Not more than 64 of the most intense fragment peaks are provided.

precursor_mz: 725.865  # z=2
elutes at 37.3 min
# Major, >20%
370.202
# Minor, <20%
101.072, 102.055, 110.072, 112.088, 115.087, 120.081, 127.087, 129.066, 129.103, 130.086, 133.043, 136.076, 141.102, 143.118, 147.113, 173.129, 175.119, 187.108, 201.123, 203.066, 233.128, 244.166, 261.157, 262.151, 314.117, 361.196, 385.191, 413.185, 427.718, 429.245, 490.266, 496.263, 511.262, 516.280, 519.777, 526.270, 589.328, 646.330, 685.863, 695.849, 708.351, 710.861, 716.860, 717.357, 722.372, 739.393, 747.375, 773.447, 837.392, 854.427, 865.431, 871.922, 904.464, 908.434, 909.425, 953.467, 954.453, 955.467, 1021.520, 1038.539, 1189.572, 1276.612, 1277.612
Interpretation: C(pyrocam)VAVIADSRPHSR (0.70); or something unlisted (0.30)
Peaks accounted for: 175.119 (y1), 262.151 (y2), 496.263 (y4), 739.393 (y6), 370.202 (y6(2+)), 854.427 (y7), 427.718 (y7(2+)), 1038.539 (y9), 519.777 (y9(2+)), 314.117 (b3), 413.185 (b4), 526.270 (b5), 955.467 (b9), 1189.572 (b11), 1276.612 (b12), 722.372 (y6-NH3), 361.196 (y6-H2O(2+)), 837.392 (y7-NH3), 908.434 (y8-NH3), 1021.520 (y9-NH3), 511.262 (y9-NH3(2+)), 385.191 (a4), 716.860 (precursor-H2O(2+)), 717.357 (precursor-NH3(2+)), 203.066 (int DS), 110.072 (immonium H), 112.088 (immonium R-NH3), 1277.612 (b12 13C)

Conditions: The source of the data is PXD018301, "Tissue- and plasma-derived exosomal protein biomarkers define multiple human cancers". Species listed for the study: Homo sapiens and Mus musculus. Conditions of this sample: strain: AsPC-1 (pancreatic cancer cell line); material: exosomes from cell culture supernatant; extract: sequential ultracentrifugation, tryptic digest. The enzyme used for digestion was trypsin. Which fragmentation method? HCD.